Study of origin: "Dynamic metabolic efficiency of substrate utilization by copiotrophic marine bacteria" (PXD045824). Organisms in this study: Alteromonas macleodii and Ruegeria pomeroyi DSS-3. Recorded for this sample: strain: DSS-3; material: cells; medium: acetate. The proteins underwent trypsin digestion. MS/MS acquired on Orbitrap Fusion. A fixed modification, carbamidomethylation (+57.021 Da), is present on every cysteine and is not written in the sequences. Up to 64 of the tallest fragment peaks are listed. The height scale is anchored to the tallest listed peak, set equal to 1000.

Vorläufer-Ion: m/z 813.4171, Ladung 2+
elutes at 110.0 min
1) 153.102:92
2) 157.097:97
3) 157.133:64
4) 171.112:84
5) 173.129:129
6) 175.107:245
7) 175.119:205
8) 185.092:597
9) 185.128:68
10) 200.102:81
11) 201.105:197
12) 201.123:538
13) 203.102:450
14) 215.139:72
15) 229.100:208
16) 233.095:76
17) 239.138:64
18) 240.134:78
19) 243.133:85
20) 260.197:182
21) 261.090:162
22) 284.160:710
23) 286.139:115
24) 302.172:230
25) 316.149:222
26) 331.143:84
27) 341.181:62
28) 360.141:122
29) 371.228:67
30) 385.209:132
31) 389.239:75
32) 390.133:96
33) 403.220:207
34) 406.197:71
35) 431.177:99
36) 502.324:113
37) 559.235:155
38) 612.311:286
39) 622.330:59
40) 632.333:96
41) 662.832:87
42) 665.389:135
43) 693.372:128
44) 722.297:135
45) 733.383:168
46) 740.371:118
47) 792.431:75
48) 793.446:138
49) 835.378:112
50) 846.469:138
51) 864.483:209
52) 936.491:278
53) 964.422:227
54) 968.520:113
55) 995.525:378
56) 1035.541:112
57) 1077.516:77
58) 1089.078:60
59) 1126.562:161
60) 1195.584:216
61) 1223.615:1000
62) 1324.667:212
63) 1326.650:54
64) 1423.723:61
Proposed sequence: TTVTPMMAQYLEIK
Probability: 99%
Modified residues: none
Formula: C72H120N16O22S2
Monoisotopic mass: 1624.8205 Da
Precursor error: -0.5 ppm
Explained intensity: 70%
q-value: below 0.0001
Protein: DNA mismatch repair protein MutS (mutS, Q5LWH0)
Species: Ruegeria pomeroyi
Ions assigned:
1) 153.102:92 = ?
2) 157.097:97 = ?
3) 157.133:64 = ?
4) 171.112:84 = ?
5) 173.129:129 = internal-TV-CO
6) 175.107:245 = a2
7) 175.119:205 = ?
8) 185.092:597 = b2-H2O
9) 185.128:68 = ?
10) 200.102:81 = internal-AQ
11) 201.105:197 = internal-PM-CO
12) 201.123:538 = internal-TV
13) 203.102:450 = b2
14) 215.139:72 = internal-LE-CO
15) 229.100:208 = internal-PM
16) 233.095:76 = ?
17) 239.138:64 = ?
18) 240.134:78 = ?
19) 243.133:85 = internal-LE
20) 260.197:182 = y2
21) 261.090:162 = ?
22) 284.160:710 = b3-H2O
23) 286.139:115 = ?
24) 302.172:230 = b3
25) 316.149:222 = ?
26) 331.143:84 = internal-MAQ
27) 341.181:62 = ?
28) 360.141:122 = internal-PMM
29) 371.228:67 = y3-H2O
30) 385.209:132 = b4-H2O
31) 389.239:75 = y3
32) 390.133:96 = ?
33) 403.220:207 = b4
34) 406.197:71 = internal-YLE
35) 431.177:99 = internal-PMMA
36) 502.324:113 = y4
37) 559.235:155 = internal-PMMAQ
38) 612.311:286 = y10²⁺
39) 622.330:59 = ?
40) 632.333:96 = ?
41) 662.832:87 = y11²⁺
42) 665.389:135 = y5
43) 693.372:128 = ?
44) 722.297:135 = internal-PMMAQY
45) 733.383:168 = ?
46) 740.371:118 = ?
47) 792.431:75 = ?
48) 793.446:138 = y6
49) 835.378:112 = ?
50) 846.469:138 = y7-H2O
51) 864.483:209 = y7
52) 936.491:278 = ?
53) 964.422:227 = ?
54) 968.520:113 = ?
55) 995.525:378 = y8
56) 1035.541:112 = ?
57) 1077.516:77 = ?
58) 1089.078:60 = ?
59) 1126.562:161 = y9
60) 1195.584:216 = ?
61) 1223.615:1000 = y10
62) 1324.667:212 = y11
63) 1326.650:54 = ?
64) 1423.723:61 = y12